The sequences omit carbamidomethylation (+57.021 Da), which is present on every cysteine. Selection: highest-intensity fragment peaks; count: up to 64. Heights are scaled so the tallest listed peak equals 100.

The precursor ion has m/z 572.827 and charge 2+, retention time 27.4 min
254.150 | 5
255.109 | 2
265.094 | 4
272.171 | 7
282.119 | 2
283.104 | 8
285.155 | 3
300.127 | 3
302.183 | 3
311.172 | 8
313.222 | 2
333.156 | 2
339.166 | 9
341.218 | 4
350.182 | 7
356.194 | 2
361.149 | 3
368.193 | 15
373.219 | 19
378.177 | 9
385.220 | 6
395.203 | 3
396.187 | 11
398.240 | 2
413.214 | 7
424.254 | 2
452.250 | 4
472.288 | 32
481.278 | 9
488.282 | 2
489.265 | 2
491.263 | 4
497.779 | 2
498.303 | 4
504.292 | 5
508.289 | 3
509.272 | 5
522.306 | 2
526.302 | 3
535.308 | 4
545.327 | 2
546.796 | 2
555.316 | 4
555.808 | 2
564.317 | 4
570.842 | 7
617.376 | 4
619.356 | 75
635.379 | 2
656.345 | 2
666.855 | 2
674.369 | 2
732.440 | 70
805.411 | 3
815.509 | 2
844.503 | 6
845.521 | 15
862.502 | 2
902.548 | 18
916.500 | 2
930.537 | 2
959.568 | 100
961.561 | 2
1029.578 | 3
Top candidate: GQGGLLFVTRP
Chance of being right: 0.98
Other candidates: none
PTMs: none
Monoisotopic mass: 1143.6400 Da
Explained intensity: 74%
Bonds covered: 9 of 10
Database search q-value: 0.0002
Protein match: Acetyl-coenzyme A synthetase (acsA, Q1D984)
Organism: Myxococcus xanthus
Termini: one end was not made by the enzyme
Matched peaks:
272.17 → y2
282.12 → b4-H2O
283.10 → b4-NH3
300.13 → b4
341.22 → int. GGLL
356.19 → y3-NH3
373.22 → y3
385.22 → a5
395.20 → b5-H2O
396.19 → b5-NH3
413.21 → b5
472.29 → y4
498.30 → a6
504.29 → int. FVTR
508.29 → b6-H2O
509.27 → b6-NH3
526.30 → b6
535.31 → y10-H2O++
564.32 → prec-NH3++
619.36 → y5
656.35 → b7-NH3
732.44 → y6
845.52 → y7
902.55 → y8
959.57 → y9
1029.58 → b10

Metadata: Sample: Myxococcus xanthus DK 1622. Recorded for this sample: strain: DK1622 background; material: cells. Digestion of the proteins employed trypsin. Note that the data were acquired on Orbitrap Exploris 480 with HCD fragmentation.